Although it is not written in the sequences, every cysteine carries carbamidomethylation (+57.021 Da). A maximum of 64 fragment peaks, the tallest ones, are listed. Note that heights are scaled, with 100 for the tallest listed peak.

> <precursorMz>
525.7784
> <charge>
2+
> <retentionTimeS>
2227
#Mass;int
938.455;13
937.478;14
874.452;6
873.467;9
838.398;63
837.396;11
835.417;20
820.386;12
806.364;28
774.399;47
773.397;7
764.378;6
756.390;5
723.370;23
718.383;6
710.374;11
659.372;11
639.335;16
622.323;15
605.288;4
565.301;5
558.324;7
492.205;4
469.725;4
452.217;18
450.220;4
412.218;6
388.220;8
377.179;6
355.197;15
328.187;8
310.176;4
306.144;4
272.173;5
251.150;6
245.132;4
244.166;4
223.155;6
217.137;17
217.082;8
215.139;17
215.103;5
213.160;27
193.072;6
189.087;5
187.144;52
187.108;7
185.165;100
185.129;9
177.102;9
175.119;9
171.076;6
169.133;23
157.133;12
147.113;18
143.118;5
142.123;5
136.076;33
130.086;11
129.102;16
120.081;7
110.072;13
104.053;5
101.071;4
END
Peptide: LVDTGIGM(ox)TK
How sure: toss-up, 50%
Alternative assignments: IVDTGIGM(ox)TK, toss-up, 50%
Mass alone cannot separate the I and L versions.
Explained peaks, assuming the first: a2 = 185.165, y8 = 838.398, y8-CH4SO = 774.399, b2 = 213.160, y7 = 723.370, y1 = 147.113, y4 = 452.217, y1-H2O = 129.102, y6 = 622.323, y8-H2O = 820.386, y7-CH4SO = 659.372, y1-NH3 = 130.086, y9-CH4SO = 873.467, y4-CH4SO = 388.220, b3 = 328.187, y6-CH4SO = 558.324, imm. M = 104.053, y5 = 565.301, b3-H2O = 310.176

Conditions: This one is from Homo sapiens. Sample conditions: material: saliva; clinical group: healthy; fraction: 7. Fragmentation mode: HCD.